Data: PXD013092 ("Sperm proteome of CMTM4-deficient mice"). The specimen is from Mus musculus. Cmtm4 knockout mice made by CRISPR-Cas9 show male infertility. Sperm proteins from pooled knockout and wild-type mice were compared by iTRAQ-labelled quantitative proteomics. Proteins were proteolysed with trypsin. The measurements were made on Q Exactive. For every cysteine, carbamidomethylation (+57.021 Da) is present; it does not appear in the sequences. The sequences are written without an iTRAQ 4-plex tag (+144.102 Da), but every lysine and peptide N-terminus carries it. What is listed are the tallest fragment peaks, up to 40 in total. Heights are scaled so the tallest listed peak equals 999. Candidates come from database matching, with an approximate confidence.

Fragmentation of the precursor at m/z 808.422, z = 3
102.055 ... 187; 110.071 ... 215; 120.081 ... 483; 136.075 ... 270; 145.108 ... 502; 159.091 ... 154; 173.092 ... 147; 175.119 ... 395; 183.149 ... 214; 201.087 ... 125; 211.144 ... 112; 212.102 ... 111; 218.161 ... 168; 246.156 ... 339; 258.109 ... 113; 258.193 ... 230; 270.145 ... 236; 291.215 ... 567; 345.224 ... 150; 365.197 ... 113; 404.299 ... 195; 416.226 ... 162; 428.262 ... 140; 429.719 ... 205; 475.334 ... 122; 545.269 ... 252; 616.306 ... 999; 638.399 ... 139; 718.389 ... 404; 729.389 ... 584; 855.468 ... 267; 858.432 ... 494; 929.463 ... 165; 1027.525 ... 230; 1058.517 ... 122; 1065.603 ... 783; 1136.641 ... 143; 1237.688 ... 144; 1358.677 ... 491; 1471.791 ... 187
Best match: EAAEAIEAEGATAPLTELLHSR [99%]
Chemical formula: C101[13C]3H171N28[15N]O37
Calculated mass: 2422.2462 Da
Share of listed intensity explained: 61%
Bonds covered: 12 of 21
Protein match: Catenin beta-1 (Ctnnb1, Q02248)
Measured neutral mass: 2422.244 Da
Stretches of unproven order: E1-A3, G10-A11, P14-L15, T16-S21
Fragment assignments:
y1: 175.119
y7: 855.468
y9: 1065.603
y10: 1136.641
y11: 1237.688
b3: 416.226
b4: 545.269
b5: 616.306
b6: 729.389
b7: 858.432
b8: 929.463
b9: 1058.517
a1: 246.156
internal AT: 173.092
internal PL-CO: 183.149
internal AE: 201.087
internal PL: 211.144
internal AEG: 258.109
internal TAP: 270.145
imm E: 102.055
imm H: 110.071
whole tag: 145.108